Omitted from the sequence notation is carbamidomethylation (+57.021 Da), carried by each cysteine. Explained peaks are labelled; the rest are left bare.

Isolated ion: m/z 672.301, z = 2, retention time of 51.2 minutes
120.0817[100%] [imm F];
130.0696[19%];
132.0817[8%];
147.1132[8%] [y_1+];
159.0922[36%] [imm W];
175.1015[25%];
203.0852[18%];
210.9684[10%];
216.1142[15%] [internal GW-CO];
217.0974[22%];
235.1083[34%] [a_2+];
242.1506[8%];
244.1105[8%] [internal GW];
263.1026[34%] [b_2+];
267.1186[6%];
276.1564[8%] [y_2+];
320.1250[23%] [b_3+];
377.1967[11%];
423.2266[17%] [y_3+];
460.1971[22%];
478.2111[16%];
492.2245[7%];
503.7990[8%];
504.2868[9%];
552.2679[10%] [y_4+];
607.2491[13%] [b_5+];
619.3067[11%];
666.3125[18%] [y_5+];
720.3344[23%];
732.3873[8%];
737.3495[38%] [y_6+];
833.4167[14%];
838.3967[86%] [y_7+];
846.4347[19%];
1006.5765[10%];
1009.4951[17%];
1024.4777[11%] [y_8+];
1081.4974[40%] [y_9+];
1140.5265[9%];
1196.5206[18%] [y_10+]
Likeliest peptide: FDGWTANEFEK
ID confidence: 99%
Also possible: none
PTMs: none; Cleavages seen: 10 of 10; Protein: 2,3,4,5-tetrahydropyridine-2,6-dicarboxylate N-succinyltransferase (dapD, Q576T5); Taxon: Brucella abortus; Neutral mass: 1342.587 Da

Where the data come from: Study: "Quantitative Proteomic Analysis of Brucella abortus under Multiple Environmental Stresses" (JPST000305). The sample originates from Brucella abortus. Sample details: strain: 104-M; material: cells. The protease here was trypsin. Instrument of acquisition: Q Exactive.